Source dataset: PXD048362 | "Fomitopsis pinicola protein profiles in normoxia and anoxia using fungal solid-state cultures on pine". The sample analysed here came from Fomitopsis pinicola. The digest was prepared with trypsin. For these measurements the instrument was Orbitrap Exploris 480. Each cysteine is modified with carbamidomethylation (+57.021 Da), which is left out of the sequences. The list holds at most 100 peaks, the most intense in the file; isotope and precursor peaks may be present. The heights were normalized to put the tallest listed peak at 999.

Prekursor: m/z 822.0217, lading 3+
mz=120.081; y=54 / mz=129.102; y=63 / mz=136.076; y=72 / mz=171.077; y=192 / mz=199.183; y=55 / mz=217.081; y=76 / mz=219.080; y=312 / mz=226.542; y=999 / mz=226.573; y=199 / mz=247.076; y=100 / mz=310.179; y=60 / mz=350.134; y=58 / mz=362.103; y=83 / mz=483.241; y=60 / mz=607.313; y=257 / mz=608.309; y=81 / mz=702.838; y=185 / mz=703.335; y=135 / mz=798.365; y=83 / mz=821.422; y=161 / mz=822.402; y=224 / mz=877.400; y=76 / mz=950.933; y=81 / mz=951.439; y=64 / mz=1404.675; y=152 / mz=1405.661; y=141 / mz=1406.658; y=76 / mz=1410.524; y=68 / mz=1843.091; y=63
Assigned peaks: 310.179 y2 +YK, 607.313 y5 +PEA, 1404.675 y12, 702.838 y12^2, 877.400 y15^2 +DSF, 950.933 y16^2 +F, 247.076 b2 +DM, 362.103 b3 +D, 129.102 y1-H2O, 219.080 a2, 217.081 int. DT, 350.134 int. FDS, 120.081 Imm-F, 136.076 Imm-Y, 703.335 y12^2 13C, 951.439 y16^2 13C
Candidate peptides:
1) DMDTTFDSFPDENKVDPEAYK | 0.90
PTMs: none
Formula: C107H154N24O41S
Theoretical neutral mass: 2463.0424 Da
Precursor error: +0.4 ppm
Backbone bonds with an ion: 7 of 20
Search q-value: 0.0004